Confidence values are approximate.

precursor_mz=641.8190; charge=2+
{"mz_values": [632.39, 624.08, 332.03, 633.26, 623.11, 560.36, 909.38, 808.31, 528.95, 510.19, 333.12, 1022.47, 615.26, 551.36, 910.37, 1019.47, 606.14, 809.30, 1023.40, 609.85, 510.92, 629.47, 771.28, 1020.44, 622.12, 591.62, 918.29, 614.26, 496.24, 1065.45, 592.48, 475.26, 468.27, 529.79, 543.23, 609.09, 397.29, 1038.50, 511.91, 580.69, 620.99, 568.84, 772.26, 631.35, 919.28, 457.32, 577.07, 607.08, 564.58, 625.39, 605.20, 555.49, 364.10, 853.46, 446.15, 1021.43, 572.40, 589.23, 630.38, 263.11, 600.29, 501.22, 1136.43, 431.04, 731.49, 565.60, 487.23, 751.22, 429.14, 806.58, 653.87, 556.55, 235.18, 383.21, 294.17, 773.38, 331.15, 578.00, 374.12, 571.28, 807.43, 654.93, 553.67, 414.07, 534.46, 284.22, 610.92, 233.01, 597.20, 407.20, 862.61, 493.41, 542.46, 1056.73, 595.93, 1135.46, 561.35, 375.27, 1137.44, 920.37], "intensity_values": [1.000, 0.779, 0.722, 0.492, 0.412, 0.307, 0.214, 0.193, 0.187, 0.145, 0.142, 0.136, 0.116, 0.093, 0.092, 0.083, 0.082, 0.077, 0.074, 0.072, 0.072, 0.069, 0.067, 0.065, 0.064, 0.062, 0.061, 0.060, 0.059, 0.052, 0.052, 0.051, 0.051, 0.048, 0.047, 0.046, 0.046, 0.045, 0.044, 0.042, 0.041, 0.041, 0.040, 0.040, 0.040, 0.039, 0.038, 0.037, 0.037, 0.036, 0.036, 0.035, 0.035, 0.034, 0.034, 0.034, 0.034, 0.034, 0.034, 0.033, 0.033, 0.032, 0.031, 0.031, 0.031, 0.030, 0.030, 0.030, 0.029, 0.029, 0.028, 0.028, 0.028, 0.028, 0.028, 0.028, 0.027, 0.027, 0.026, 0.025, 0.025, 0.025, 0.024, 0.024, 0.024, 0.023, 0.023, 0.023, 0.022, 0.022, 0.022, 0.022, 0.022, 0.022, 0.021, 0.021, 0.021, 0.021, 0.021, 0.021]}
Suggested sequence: YPLTGEFQEAK
Estimated confidence: very high
PTMs: none
Chemical formula: C59H87N13O19
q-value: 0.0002
Taxon: Chlamydomonas reinhardtii
Precursor neutral mass: 1281.623 Da
Stretches of unproven order: T4-G5, E6-E9
What each peak is:
632.39  parent-H2O^2
560.36  y10^2
909.38  y8
808.31  y7 or b7
1022.47  y9
551.36  y10-H2O^2
910.37  y8 isotope
1023.40  y9 isotope
1065.45  b9
605.20  y5-NH3
1136.43  b10
751.22  y6
374.12  b3
233.01  a2
1137.44  b10 isotope

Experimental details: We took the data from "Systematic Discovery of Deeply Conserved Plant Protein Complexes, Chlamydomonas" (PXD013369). organism=Chlamydomonas reinhardtii. Recorded for this sample: run type: fraction series; strain: UTEX 2337 (cell wall-less); material: whole cells; extract: nuclear extract (CelLytic PN kit); method: size exclusion fractionation (BioSep-SEC-s4000), Orbitrap Fusion; fraction: 14. Proteins were digested with trypsin. The fragment scans are low resolution (about ±0.5 m/z).